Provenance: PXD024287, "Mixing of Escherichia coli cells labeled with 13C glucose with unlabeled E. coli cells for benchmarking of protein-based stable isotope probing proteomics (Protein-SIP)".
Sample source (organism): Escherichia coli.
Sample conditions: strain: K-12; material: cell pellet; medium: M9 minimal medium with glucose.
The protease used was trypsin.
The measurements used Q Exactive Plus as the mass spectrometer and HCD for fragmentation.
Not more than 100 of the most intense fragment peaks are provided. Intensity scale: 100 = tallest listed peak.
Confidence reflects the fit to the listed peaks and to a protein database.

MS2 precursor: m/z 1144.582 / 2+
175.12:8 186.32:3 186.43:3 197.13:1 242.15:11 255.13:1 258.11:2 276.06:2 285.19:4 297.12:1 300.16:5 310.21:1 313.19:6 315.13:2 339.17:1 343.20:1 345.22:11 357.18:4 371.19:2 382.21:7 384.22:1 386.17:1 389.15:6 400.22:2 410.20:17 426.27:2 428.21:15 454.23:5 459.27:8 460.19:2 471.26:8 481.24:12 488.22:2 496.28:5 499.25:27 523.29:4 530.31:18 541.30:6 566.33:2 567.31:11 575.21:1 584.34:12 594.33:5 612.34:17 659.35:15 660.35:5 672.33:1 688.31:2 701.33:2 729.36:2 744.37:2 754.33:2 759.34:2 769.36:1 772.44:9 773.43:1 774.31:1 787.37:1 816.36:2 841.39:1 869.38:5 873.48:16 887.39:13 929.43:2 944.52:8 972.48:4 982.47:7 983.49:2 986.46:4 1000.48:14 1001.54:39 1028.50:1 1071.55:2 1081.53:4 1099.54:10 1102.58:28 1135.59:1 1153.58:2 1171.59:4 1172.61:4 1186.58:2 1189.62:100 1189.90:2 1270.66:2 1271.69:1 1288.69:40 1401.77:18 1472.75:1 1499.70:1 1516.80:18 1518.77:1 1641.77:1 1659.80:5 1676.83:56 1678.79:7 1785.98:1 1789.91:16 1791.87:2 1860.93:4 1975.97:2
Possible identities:
- AGLADAIC(+57.02)DLVSTGATLEANGLR: 99%
Mods: carbamidomethylation on C8
Elemental formula: C95H162N28O35S
Calculated mass: 2287.1478 Da
Share of listed intensity explained: 83%
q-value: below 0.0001
Precursor neutral mass: 2287.149 Da
Fragment assignments:
| m/z | ion |
|---|---|
| 175.12 | y1+ |
| 242.15 | b3+ |
| 258.11 | int ADA |
| 276.06 | int C(+57.02)D |
| 285.19 | a4+ |
| 297.12 | int EAN-H2O |
| 300.16 | int LAD |
| 313.19 | b4+ |
| 315.13 | int EAN |
| 343.20 | int GATL |
| 345.22 | y3+ |
| 357.18 | int GLAD |
| 371.19 | int LADA |
| 389.15 | int IC(+57.02)D |
| 400.22 | a5+ |
| 410.20 | b5-H2O+ |
| 428.21 | b5+ |
| 459.27 | y4+ |
| 460.19 | int DAIC(+57.02) |
| 471.26 | a6+ |
| 481.24 | b6-H2O+ |
| 488.22 | int C(+57.02)DLV |
| 499.25 | b6+ |
| 530.31 | y5+ |
| 584.34 | a7+ |
| 594.33 | b7-H2O+ |
| 612.34 | b7+ |
| 659.35 | y6+ |
| 869.38 | b9-H2O+ |
| 873.48 | y8+ |
| 887.39 | b9+ |
| 944.52 | y9+ |
| 972.48 | a10+ |
| 982.47 | b10-H2O+ |
| 1000.48 | b10+ |
| 1001.54 | y10+ |
| 1071.55 | y21-H2O++ |
| 1081.53 | b11-H2O+ |
| 1099.54 | b11+ |
| 1102.58 | y11+ |
| 1186.58 | b12+ |
| 1189.62 | y12+ |
| 1270.66 | y13-H2O+ |
| 1288.69 | y13+ |
| 1401.77 | y14+ |
| 1516.80 | y15+ |
| 1659.80 | y16-NH3+ |
| 1676.83 | y16+ |
| 1789.91 | y17+ |
| 1860.93 | y18+ |
| 1975.97 | y19+ |